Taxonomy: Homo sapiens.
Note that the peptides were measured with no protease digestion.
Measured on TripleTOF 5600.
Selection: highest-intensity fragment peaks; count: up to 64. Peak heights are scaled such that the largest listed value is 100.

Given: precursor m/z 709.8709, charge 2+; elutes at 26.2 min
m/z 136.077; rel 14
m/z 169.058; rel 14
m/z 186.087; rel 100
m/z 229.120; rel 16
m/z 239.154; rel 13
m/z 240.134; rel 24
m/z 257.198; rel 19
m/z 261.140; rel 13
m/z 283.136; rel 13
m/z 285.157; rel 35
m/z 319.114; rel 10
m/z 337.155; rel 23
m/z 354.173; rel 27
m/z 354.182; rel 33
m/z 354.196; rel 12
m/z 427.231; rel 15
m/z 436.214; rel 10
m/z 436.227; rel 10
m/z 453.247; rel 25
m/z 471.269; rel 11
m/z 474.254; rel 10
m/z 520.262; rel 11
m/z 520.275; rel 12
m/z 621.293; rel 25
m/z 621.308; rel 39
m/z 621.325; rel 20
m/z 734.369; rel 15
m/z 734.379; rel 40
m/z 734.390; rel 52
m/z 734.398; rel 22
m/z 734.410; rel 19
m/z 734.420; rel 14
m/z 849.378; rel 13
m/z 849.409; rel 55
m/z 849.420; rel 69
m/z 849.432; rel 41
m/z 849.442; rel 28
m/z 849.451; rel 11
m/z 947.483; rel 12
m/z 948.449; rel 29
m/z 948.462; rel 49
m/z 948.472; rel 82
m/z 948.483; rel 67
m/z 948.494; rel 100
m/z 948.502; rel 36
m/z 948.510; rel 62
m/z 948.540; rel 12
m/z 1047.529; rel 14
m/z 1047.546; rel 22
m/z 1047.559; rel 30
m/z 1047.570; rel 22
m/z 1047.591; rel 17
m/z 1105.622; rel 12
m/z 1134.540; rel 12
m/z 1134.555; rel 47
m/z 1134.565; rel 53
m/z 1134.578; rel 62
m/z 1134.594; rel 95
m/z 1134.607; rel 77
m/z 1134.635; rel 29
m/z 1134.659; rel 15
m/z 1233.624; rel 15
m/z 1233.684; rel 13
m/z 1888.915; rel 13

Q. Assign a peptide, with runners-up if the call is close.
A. ANVSVVDLTCRLE
Chance of being right: 99%

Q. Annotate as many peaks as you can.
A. 261.140 y2; 520.262 y4; 621.308 y5; 734.390 y6; 849.409 y7; 948.483 y8; 1047.546 y9; 1134.578 y10; 1233.624 y11; 186.087 b2; 285.157 b3; 471.269 b5; 169.058 b2-NH3; 354.173 b4-H2O; 453.247 b5-H2O; 474.254 internal LTCR

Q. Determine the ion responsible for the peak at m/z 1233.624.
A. The ion at m/z 1233.624 is y11, corresponding to the last 11 residues (VSVVDLTCRLE), charge 1+.

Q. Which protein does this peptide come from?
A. Glyceraldehyde-3-phosphate dehydrogenase (GAPDH, P04406), residues 238 to 250.